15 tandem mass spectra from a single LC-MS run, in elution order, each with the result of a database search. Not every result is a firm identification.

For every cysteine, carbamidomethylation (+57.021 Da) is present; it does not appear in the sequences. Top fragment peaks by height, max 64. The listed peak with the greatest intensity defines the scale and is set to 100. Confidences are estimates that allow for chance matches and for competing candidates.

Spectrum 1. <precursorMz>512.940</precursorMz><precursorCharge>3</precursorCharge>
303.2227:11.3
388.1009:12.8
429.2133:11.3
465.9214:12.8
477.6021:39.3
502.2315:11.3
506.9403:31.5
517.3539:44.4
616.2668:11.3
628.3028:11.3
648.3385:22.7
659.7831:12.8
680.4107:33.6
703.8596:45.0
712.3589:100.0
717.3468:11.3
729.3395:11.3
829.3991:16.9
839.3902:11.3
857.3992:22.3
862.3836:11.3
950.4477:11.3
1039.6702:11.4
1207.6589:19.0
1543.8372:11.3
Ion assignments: 517.3539: y4; 680.4107: y5 +Y; 1207.6589: y9; 712.3589: y11(2+) +SE; 729.3395: b6; 857.3992: b7 +Q; 429.2133: b7(2+); 703.8596: y11-NH3(2+); 839.3902: b7-H2O; 502.2315: b8-NH3(2+); 506.9403: p-H2O(3+)
Possible identities:
  LSERENQYTLRK (fairly confident, 90%)
Measured neutral mass: 1535.798 Da | Order not shown by the fragments: S2-E3, R4-N6, T9-K12

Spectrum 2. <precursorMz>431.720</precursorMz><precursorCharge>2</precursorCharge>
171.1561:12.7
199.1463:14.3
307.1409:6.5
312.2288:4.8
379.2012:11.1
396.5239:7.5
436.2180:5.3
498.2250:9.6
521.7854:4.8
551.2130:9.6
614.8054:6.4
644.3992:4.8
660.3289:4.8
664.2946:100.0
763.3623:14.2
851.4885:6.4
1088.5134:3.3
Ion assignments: 664.2946: y5; 763.3623: y6 +V; 199.1463: b2 +VV
Possible identities:
  VVEMEQK (fairly confident, 90%)
Measured neutral mass: 861.425 Da | Order not shown by the fragments: E3-K7

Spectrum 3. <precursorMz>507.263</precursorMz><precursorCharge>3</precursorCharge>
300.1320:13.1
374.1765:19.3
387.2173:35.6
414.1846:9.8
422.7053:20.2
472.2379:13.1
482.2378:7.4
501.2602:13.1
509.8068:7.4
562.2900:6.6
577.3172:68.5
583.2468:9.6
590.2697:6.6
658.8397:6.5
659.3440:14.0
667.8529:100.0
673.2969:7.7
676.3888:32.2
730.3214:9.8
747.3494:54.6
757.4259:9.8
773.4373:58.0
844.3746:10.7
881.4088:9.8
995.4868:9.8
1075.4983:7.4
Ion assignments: 577.3172: y5; 676.3888: y6 +V; 773.4373: y7 +P; 387.2173: y7(2+); 667.8529: y11(2+); 747.3494: b6; 374.1765: b6(2+); 422.7053: b7(2+) +P; 472.2379: b8(2+) +V; 658.8397: y11-H2O(2+); 659.3440: y11-NH3(2+); 730.3214: b6-NH3; 414.1846: b7-NH3(2+); 501.2602: p-H2O(3+)
Possible identities:
  GQFREEPVSETLK (fairly confident, 90%)
Measured neutral mass: 1518.767 Da | Order not shown by the fragments: G1-Q2, F3-E6, S9-K13

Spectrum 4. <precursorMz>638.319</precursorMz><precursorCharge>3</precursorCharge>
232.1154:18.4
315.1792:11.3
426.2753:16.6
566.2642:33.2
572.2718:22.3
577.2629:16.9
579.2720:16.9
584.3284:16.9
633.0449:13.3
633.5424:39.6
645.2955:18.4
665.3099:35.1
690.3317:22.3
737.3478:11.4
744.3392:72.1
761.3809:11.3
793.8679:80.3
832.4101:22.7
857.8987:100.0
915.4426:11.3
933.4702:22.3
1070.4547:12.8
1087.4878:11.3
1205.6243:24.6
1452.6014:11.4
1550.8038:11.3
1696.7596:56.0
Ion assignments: 577.2629: y5; 690.3317: y6 +L; 761.3809: y7 +A; 832.4101: y8 +A; 933.4702: y9 +T; 579.2720: y11(2+) +SH; 665.3099: y13(2+) +GD; 744.3392: y15(2+) +SA; 793.8679: y16(2+) +V; 857.8987: y17(2+) +Q; 572.2718: y17(3+); 426.2753: b4; 915.4426: y9-H2O; 1696.7596: y17-H2O
Possible identities:
  VVQVSAGDSHTAALTEDGR (confident, 99%)
Measured neutral mass: 1911.935 Da | Order not shown by the fragments: S5-A6, G7-D8, S9-H10, T15-R19

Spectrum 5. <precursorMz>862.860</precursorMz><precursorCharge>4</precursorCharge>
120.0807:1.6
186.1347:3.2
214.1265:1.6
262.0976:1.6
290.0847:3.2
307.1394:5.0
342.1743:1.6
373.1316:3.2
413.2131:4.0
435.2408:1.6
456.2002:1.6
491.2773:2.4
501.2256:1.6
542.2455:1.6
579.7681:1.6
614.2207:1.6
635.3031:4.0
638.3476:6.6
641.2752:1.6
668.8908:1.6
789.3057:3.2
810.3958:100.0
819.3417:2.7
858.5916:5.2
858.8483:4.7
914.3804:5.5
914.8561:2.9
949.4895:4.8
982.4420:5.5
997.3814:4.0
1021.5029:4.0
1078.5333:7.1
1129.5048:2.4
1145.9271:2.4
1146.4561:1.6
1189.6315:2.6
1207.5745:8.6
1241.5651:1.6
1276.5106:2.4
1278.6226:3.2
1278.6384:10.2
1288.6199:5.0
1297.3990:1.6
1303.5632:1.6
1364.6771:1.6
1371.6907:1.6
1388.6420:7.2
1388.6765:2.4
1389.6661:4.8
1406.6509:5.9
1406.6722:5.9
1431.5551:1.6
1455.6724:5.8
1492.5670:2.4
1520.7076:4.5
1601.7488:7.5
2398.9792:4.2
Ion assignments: 307.1394: y2 +CK; 1021.5029: y9; 1455.6724: y12 +CHH; 914.3804: y15(2+) +PCD; 2398.9792: y20; 819.3417: y21(3+) +G; 290.0847: b2 +CE; 789.3057: b6; 1276.5106: b11; 997.3814: b17(2+); 1145.9271: b19(2+) +CH; 858.5916: p-NH3(4+); 120.0807: F immonium; 858.8483: p-NH3(4+) isotope
Possible identities:
  CETNHFGFGPEGCKPCDCHHEGSLSLQCK (fairly confident, 90%)
Measured neutral mass: 3447.411 Da | Order not shown by the fragments: C1-E2, T3-F6, G7-F8, P10-E11, G12-K14, P15-D17, C18-H19, E21-Q27, C28-K29

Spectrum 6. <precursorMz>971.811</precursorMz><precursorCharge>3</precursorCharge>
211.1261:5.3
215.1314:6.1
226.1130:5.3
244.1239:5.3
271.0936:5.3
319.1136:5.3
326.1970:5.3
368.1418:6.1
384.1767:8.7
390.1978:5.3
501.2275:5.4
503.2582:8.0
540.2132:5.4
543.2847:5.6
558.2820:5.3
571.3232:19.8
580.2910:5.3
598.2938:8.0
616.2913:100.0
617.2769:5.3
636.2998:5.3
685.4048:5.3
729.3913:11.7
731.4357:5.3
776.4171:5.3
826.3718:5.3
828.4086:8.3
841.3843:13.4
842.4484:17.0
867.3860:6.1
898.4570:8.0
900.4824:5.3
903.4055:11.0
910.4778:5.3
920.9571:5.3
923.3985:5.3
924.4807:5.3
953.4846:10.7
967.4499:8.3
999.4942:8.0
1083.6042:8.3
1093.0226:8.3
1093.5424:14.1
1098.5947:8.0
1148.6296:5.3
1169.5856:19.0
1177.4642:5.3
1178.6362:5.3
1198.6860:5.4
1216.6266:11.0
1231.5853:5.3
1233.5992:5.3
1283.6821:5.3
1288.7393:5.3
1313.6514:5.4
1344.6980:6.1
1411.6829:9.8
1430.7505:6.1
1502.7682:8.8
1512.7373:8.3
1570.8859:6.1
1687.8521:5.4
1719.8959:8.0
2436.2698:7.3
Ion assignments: 390.1978: y3 +QDK; 616.2913: y5 +PE; 729.3913: y6 +L; 842.4484: y7 +L; 1083.6042: y9 +IQ; 1344.6980: y11 +CT; 1502.7682: y13 +TG; 1687.8521: y15 +GQ; 1093.5424: y21(2+); 1169.5856: b12; 1411.6829: b15 +GGQ; 1512.7373: b16 +T; 501.2275: y4-H2O; 598.2938: y5-H2O; 953.4846: y8-NH3; 999.4942: y19-H2O(2+); 967.4499: b10-H2O
Possible identities:
  SPQAQDTLGSLAGGQTGCTIQLLPEQDK (fairly confident, 90%)
Measured neutral mass: 2912.411 Da | Order not shown by the fragments: S1-T7, L8-A12, G14-Q15, C18-T19, I20-Q21, P24-E25, Q26-K28

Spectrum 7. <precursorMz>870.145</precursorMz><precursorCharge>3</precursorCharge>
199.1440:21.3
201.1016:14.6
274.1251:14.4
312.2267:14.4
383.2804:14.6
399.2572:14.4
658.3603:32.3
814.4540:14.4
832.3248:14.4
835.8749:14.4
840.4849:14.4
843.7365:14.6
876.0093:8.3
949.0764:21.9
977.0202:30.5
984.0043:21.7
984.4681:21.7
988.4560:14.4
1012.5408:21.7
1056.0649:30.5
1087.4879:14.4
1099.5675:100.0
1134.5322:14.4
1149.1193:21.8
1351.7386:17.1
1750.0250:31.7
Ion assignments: 840.4849: y16(2+); 977.0202: y19(2+) +SDA; 1012.5408: y20(2+) +A; 1056.0649: y21(2+) +S; 1099.5675: y22(2+) +S; 1149.1193: y23(2+) +V; 199.1440: b2 +VV; 312.2267: b3 +L
Possible identities:
  VVLVSSASDAPLRGGLEISVPADLDK (fairly confident, 90%)
Measured neutral mass: 2607.413 Da | Order not shown by the fragments: S8-A10, P11-K26

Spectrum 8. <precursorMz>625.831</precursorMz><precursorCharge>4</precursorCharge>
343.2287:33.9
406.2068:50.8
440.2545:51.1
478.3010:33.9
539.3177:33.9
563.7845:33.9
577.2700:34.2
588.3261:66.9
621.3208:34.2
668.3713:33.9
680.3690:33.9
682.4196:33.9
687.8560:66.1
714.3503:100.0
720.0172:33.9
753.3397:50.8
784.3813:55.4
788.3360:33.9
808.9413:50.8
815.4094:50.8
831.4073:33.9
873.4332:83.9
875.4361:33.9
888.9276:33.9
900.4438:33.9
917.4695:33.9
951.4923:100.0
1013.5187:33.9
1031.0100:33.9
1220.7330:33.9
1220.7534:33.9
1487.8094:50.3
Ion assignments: 588.3261: y5; 687.8560: y12(2+); 1487.8094: y13 +L; 873.4332: y15(2+) +EE; 1031.0100: y18(2+) +PMS; 720.0172: y19(3+) +P; 343.2287: b3 +TKL; 668.3713: b6 +PPM; 563.7845: b10(2+); 900.4438: b16(2+); 621.3208: p-H2O(4+)
Possible identities:
  TKLPPMSEELSDKIDDLAQEIK (fairly confident, 90%)
Measured neutral mass: 2499.295 Da | Order not shown by the fragments: T1-L3, P5-M6, S11-D16, A18-K22

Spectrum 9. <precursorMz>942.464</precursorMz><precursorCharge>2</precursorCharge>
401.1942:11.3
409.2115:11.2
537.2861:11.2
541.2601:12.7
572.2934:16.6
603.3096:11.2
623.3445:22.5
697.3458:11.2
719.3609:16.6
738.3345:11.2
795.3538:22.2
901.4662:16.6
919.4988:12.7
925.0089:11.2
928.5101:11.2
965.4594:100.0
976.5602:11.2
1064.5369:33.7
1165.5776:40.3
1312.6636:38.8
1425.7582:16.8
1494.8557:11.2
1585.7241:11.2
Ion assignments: 409.2115: y3 +DFK; 738.3345: y6 +DDV; 795.3538: y7 +G; 965.4594: y9 +GI; 1064.5369: y10 +V; 1165.5776: y11 +T; 1312.6636: y12 +F; 1425.7582: y13 +I; 572.2934: b5; 719.3609: b6 +F; 901.4662: b8-H2O
Possible identities:
  GQICIFTVGIGDDVDFK (fairly confident, 90%)
Measured neutral mass: 1882.913 Da | Order not shown by the fragments: G1-C4, G9-I10, D12-V14, D15-K17

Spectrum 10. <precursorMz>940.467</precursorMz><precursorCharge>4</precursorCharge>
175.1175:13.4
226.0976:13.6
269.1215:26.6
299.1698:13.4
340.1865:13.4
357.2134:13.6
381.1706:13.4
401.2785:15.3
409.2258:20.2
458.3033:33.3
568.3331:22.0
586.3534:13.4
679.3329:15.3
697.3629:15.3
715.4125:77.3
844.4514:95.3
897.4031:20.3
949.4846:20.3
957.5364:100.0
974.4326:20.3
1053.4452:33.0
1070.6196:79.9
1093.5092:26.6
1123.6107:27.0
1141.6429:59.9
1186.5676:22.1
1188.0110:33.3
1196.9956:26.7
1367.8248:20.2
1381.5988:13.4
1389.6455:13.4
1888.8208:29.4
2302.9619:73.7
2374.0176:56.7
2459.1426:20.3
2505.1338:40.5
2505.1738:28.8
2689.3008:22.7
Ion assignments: 175.1175: y1 +R; 458.3033: y4 +GLI; 715.4125: y6 +EQ; 844.4514: y7 +E; 957.5364: y8 +L; 1070.6196: y9 +L; 1141.6429: y10 +A; 1367.8248: y12 +IL; 409.2258: b4; 1093.5092: b10; 1053.4452: b19(2+); 2505.1338: b23; 1888.8208: b17-NH3; 2302.9619: b21-H2O; 2374.0176: b22-H2O; 1188.0110: b22-NH3(2+); 299.1698: QGL internal
Possible identities:
  SAHLCQPEGIHICDGTEAENTAILALLEEQGLIR (fairly confident, 90%)
Measured neutral mass: 3757.839 Da | Order not shown by the fragments: S1-L4, C5-I10, H11-E19, N20-A22, E29-Q30, G31-I33

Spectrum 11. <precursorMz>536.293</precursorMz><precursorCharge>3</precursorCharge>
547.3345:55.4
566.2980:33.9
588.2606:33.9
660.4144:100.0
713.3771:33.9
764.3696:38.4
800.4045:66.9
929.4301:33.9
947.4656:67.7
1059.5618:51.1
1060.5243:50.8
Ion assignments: 547.3345: y5; 660.4144: y6 +L; 566.2980: b5; 713.3771: b6 +F; 800.4045: b7 +S; 947.4656: b8 +F
Possible identities:
  LHISDFSFLMVLGK (fairly confident, 90%)
Measured neutral mass: 1605.857 Da | Order not shown by the fragments: L1-D5, M10-K14

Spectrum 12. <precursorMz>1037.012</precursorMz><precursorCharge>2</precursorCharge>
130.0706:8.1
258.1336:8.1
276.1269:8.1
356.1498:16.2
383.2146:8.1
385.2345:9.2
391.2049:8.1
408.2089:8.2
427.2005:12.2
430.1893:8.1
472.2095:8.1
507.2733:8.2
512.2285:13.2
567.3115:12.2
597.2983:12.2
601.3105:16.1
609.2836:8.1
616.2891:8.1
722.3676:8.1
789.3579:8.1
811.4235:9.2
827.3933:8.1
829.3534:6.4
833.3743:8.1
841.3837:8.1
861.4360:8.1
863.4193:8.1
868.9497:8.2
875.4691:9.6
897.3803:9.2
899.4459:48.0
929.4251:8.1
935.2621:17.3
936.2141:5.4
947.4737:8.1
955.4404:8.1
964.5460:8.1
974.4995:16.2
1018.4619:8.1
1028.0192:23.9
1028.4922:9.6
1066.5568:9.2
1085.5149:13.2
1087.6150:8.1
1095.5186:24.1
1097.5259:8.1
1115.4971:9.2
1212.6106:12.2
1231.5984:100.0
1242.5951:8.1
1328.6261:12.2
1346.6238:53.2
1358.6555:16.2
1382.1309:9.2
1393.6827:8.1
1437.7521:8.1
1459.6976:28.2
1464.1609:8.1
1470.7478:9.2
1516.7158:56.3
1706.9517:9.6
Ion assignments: 861.4360: y7; 974.4995: y8 +L; 1231.5984: y10 +PC; 616.2891: y10(2+); 1346.6238: y11 +D; 1459.6976: y12 +L; 1516.7158: y13 +G; 899.4459: y16(2+) +PAL; 1212.6106: b11; 1328.6261: y11-H2O; 427.2005: b4-NH3; 597.2983: b6-NH3; 1028.0192: p-H2O(2+); 1028.4922: p-NH3(2+); 567.3115: PALGLD internal
Possible identities:
  QFPALGLDPCLLEDELDK (fairly confident, 90%)
Measured neutral mass: 2072.009 Da | Order not shown by the fragments: Q1-F2, P3-L5, P9-C10, L12-K18

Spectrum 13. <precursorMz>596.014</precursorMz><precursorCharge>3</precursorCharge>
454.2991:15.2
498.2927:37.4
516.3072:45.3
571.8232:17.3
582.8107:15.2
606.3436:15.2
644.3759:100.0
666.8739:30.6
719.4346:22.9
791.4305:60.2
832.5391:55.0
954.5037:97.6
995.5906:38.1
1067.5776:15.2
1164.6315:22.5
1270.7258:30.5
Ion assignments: 516.3072: y4; 644.3759: y6 +GA; 791.4305: y7 +F; 954.5037: y8 +Y; 1067.5776: y9 +I; 1164.6315: y10 +P; 666.8739: y12(2+) +PA; 454.2991: b5; 719.4346: b8 +PAP; 832.5391: b9 +I; 995.5906: b10 +Y; 1270.7258: b13 +FGA
Possible identities:
  ILGGIPAPIYFGALIDR (fairly confident, 90%)
Measured neutral mass: 1785.020 Da | Order not shown by the fragments: I1-I5, P6-A7, G12-A13, L14-R17

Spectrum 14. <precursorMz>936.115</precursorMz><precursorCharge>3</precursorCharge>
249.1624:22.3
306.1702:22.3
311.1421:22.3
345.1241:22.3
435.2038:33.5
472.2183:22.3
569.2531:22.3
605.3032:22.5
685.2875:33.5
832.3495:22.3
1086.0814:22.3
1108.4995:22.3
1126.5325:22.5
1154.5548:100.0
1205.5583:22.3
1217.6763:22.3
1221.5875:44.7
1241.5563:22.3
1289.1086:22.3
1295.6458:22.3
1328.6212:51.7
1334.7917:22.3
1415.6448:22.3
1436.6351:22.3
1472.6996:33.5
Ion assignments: 435.2038: y3 +EMR; 605.3032: y5 +AV; 1154.5548: y10; 1328.6212: y12 +SS; 1415.6448: y13 +S; 1289.1086: y23(2+); 685.2875: b6; 1221.5875: b10; 311.1421: FY internal
Possible identities:
  TQEPDNLLFYLGSSSSSDFLAVEMR (fairly confident, 90%)
Measured neutral mass: 2805.323 Da | Order not shown by the fragments: T1-Q2, E3-N6, L7-Y10, L11-G12, S16-L20, A21-V22, E23-R25

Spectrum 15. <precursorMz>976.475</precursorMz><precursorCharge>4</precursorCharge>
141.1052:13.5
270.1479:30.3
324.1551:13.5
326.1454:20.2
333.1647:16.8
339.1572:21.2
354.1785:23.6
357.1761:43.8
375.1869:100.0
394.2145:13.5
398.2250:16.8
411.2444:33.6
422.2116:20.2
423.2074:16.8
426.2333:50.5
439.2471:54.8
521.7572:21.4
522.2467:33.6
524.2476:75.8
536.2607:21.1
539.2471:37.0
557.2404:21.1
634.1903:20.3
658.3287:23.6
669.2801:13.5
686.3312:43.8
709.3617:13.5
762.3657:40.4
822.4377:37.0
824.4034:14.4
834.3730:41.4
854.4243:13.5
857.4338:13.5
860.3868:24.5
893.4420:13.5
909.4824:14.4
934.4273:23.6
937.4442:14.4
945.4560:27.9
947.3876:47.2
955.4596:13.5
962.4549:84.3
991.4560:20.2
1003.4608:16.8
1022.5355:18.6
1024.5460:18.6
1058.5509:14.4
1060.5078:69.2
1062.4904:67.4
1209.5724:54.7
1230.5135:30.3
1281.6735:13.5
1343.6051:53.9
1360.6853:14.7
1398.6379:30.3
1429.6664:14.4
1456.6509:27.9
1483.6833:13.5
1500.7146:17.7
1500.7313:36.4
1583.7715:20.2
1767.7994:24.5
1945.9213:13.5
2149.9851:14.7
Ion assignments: 375.1869: y4; 522.2467: y5 +F; 1060.5078: y11; 426.2333: b5; 709.3617: b7 +PW; 822.4377: b8 +L; 909.4824: b9 +S; 1483.6833: b15; 357.1761: y4-H2O; 945.4560: y10-H2O; 324.1551: PPE internal; 326.1454: PGGN internal
Possible identities:
  SGLPAPWLSLSGDDSGDLLPGGNLPPEAEPQGANAFPATS (tentative, 60%)
  none of these (tentative, 40%)
Measured neutral mass: 3901.871 Da

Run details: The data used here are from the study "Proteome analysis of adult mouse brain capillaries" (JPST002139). Source species: Mus musculus. The sample: time: adult. Proteolysis was carried out with trypsin. The instrument used was TripleTOF 5600.